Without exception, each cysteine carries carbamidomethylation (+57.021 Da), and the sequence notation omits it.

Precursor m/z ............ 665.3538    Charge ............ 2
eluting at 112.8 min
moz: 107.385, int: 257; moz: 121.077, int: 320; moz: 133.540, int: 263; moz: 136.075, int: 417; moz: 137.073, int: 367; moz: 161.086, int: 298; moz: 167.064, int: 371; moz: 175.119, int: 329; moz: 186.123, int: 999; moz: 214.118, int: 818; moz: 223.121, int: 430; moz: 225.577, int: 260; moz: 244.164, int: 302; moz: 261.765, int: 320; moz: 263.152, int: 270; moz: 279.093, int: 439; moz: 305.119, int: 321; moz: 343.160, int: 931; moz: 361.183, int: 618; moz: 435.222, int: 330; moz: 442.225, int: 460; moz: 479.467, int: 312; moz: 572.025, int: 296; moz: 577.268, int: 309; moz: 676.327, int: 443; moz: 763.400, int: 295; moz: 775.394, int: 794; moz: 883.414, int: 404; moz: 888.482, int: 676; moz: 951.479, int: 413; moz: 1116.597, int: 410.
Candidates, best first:
* NVEVIVVTDGER: 0.99
Modified residues: none
Calculated mass: 1328.6936 Da
Precursor mass error: -0.4 ppm
Bond coverage: 8 of 11
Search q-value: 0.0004
From protein: Malic enzyme (LOC112280301, A0A7I4DRA4)
Residues: 246-257
Order not fixed by the main ion series: N1-V2, T8-D9, G10-E11
Peak assignments: a2 (186.123), b3 (343.160), b2 (214.118), y7 (775.394), y8 (888.482), y3 (361.183), b4 (442.225), y6 (676.327), y10 (1116.597), y1 (175.119), y5 (577.268)

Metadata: In terms of species, the sample is from Physcomitrium patens. Sample conditions: material: protonema; treatment: low light; mixed genotypes: wild type background (plastid roGFP2 sensor line) and gr1 knockout. The enzyme used for digestion was trypsin. MS/MS on Q Exactive, fragmentation by HCD.